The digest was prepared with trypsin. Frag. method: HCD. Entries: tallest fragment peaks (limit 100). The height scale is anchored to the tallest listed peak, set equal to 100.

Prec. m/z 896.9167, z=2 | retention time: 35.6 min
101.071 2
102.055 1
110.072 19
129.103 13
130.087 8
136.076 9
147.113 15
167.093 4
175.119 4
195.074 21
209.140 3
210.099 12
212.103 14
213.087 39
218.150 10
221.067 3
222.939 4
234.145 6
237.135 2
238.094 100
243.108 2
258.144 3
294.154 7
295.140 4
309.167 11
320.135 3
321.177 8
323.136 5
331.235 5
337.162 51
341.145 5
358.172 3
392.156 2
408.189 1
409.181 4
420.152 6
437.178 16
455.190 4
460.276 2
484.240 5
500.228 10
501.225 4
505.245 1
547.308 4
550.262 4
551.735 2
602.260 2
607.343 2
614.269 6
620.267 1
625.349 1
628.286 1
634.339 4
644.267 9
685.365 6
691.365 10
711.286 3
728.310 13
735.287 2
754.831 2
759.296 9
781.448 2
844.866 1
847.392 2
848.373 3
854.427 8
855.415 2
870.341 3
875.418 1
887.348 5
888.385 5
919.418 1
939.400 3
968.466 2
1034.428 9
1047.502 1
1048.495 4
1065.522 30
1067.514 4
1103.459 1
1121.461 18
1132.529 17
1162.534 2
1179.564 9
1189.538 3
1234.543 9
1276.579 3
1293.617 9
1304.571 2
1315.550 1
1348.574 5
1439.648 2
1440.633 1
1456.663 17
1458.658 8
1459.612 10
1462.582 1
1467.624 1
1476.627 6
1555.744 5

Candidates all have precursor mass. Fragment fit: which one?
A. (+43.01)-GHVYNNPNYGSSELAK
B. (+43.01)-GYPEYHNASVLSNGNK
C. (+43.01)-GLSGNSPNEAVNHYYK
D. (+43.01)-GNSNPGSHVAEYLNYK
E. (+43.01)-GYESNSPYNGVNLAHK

A - (+43.01)-GHVYNNPNYGSSELAK. Matched b and y ions by option: 22 for A, 1 for B, 2 for C, 1 for D and 1 for E.

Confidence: secure, 99%
Assignments: {"y1": 147.11, "y2": 218.15, "y3": 331.24, "y4": 460.28, "y5": 547.31, "y6": 634.34, "y7": 691.37, "y8": 854.43, "y9": 968.47, "y10": 1065.52, "y11": 1179.56, "y12": 1293.62, "y13": 1456.66, "y14": 1555.74, "b2": 238.09, "b3": 337.16, "b4": 500.23, "b5": 614.27, "b6": 728.31, "b8": 939.40, "b9^2": 551.74, "b13": 1462.58, "y1-18": 129.10, "y1-17": 130.09, "y10-18": 1047.50, "y10-17": 1048.50, "y11-17": 1162.53, "y12-17": 1276.58, "y13-17": 1439.65, "b6-17": 711.29, "b12-18": 1315.55, "a2": 210.10, "a3": 309.17, "int HV-28": 209.14, "int NP": 212.10, "int HV": 237.14, "int YNN": 392.16, "immonium E": 102.06, "immonium H": 110.07, "immonium Y": 136.08}